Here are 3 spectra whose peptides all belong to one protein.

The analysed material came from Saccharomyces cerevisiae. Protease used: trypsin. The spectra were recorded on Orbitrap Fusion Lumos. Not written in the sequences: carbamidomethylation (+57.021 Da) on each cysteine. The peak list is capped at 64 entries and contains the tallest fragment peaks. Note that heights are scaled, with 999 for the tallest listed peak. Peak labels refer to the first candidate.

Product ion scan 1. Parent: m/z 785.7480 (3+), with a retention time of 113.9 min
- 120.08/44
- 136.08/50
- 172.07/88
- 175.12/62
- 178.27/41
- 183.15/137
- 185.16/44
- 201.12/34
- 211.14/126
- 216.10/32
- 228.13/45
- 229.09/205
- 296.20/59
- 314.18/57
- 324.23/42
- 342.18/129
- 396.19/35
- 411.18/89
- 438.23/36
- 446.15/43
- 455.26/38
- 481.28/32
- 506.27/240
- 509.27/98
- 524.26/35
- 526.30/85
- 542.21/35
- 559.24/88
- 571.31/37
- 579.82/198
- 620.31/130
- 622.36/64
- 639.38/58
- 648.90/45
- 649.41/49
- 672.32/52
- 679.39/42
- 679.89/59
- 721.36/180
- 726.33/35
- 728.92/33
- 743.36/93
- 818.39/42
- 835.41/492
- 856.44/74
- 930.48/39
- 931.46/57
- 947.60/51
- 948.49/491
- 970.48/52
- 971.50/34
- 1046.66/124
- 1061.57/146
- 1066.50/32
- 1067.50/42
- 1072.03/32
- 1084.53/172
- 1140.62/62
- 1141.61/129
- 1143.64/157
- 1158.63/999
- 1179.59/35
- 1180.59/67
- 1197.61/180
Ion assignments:
ion	m/z
y1 +R	175.12
y4 +PSF	506.27
y5 +N	620.31
y6 +T	721.36
y7 +N	835.41
y8 +I	948.49
y9 +I	1061.57
y10 +P	1158.63
y10++	579.82
b2 +NG	172.07
b3 +G	229.09
b4 +I	342.18
b5 +L	455.26
b6 +A	526.30
b7 +L	639.38
b10 +SDE	970.48
b11 +N	1084.53
b12 +L	1197.61
y7-NH3	818.39
y8-H2O	930.48
y8-NH3	931.46
y10-H2O	1140.62
y10-NH3	1141.61
b5-NH3	438.23
b6-NH3	509.27
b7-NH3	622.36
b11-NH3	1067.50
b12-H2O	1179.59
b12-NH3	1180.59
a4	314.18
internal-LP-CO	183.15
internal-LS	201.12
internal-LP	211.14
internal-NT	216.10
internal-NL	228.13
internal-LPI	324.23
internal-SDEN	446.15
F immonium	120.08
Putative peptide: NGGILALSDENLPIINTNPSFR [99%]

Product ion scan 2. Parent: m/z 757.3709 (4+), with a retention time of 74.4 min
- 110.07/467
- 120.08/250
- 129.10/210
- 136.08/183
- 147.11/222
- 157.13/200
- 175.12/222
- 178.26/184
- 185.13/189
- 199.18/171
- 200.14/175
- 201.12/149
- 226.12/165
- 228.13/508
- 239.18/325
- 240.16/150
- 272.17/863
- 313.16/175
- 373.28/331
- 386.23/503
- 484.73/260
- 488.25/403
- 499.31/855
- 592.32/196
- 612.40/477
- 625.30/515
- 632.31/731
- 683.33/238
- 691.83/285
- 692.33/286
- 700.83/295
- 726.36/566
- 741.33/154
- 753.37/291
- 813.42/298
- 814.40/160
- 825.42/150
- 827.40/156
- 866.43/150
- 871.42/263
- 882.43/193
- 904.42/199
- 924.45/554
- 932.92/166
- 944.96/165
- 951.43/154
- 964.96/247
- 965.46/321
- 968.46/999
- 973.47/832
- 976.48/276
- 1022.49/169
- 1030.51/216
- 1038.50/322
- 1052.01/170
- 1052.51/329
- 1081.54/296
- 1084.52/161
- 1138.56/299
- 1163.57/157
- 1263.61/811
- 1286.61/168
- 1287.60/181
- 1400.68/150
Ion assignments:
ion	m/z
y1 +R	175.12
y2 +P	272.17
y4 +SE	488.25
y5 +H	625.30
y5++	313.16
y6 +T	726.36
y7 +T	827.40
y8 +P	924.45
y9 +N	1038.50
y11 +PQ	1263.61
y11++	632.31
y12 +H	1400.68
y12++	700.83
y14++ +NL	814.40
y15++ +N	871.42
y16++ +F	944.96
y17++ +G	973.47
y22++	1286.61
b2 +LN	228.13
b5 +INH	592.32
b8 +FND	968.46
b8++	484.73
b9 +I	1081.54
b10 +G	1138.56
b15++	882.43
b18++ +PQN	1052.01
y17-NH3++	964.96
b8-NH3	951.43
b12-NH3++	691.83
a2	200.14
internal-PQ	226.12
H immonium	110.07
F immonium	120.08
b12-NH3++ M+1	692.33
y17-NH3++ M+1	965.46
b18++ M+1	1052.51
Putative peptide: LNINHFNDIGFNNLHPQNPTTHSEPR [99%]

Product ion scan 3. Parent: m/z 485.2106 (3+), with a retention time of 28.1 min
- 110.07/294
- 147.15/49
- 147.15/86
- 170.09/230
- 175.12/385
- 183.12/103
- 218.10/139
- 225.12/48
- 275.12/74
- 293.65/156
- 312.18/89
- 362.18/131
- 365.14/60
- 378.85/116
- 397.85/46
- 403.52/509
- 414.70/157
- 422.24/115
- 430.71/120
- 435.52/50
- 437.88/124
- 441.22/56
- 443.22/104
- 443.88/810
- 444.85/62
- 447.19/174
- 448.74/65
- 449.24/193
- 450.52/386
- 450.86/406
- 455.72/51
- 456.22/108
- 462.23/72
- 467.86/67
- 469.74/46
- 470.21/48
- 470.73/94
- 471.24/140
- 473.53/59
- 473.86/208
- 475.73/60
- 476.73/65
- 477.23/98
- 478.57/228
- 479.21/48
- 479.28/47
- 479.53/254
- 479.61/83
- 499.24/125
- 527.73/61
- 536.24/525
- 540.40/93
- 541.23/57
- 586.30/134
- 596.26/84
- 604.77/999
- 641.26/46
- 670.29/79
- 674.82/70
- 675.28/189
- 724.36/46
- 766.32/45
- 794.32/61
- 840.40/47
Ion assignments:
ion	m/z
y1 +R	175.12
y2 +H	312.18
y3 +M	443.22
y6++ +NRD	414.70
y8++ +NE	536.24
y9++ +H	604.77
y9+++	403.52
y10++ +M	670.29
y10+++	447.19
y7-H2O++	470.21
y8-NH3++	527.73
y9-NH3++	596.26
b3-H2O	365.14
a2	218.10
prec-NH3+++	479.53
H immonium	110.07
Putative peptide: NMHNENRDMHR [99%]

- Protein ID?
  Probable transcription factor TDA9 (TDA9, Q04545).

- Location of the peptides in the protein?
  LNINHFNDIGFNNLHPQNPTTHSEPR (478-503), NMHNENRDMHR (504-514), NGGILALSDENLPIINTNPSFR (997-1018).

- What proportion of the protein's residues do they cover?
  The protein has 1251 residues and they cover 59 of them (5%).